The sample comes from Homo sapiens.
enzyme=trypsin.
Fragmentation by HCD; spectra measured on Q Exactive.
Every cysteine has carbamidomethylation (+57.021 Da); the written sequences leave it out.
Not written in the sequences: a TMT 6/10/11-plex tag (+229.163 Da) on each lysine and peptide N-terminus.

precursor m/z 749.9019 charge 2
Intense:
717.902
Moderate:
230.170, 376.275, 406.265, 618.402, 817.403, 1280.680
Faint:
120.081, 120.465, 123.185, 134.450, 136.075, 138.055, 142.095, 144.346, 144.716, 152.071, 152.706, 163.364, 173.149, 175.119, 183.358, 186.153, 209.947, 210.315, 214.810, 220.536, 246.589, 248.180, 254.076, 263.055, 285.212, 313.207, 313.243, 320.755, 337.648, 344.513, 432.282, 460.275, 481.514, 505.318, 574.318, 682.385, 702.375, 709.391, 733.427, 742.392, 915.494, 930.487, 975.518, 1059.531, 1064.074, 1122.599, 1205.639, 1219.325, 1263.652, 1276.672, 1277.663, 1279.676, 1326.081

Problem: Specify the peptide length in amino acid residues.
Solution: The peptide is 8 residues long.

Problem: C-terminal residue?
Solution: Lysine, written K.

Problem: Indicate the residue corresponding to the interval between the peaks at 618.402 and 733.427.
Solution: A residue mass of 115.027, that of aspartate (D), matches the observed gap of 115.025.

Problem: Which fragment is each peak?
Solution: 376.28 -> y_1; 505.32 -> y_2; 618.40 -> y_3; 733.43 -> y_4; 1122.60 -> y_7; 460.28 -> b_2-CH4SO; 574.32 -> b_3-CH4SO; 702.38 -> b_4-CH4SO; 817.40 -> b_5-CH4SO; 930.49 -> b_6-CH4SO; 1059.53 -> b_7-CH4SO; 717.90 -> prec-CH4SO²⁺; 120.08 -> immonium F; 230.17 -> cleaved tag

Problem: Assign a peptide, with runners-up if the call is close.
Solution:
1. M[Oxidation]FNQDIEK (secure, 99%)

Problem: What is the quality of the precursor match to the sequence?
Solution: The m/z should be 749.9024 in theory, so the error is -0.7 ppm.

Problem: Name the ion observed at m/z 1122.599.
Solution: At m/z 1122.599 the ion is y_7, which denotes the last 7 residues (FNQDIEK), charge 1+.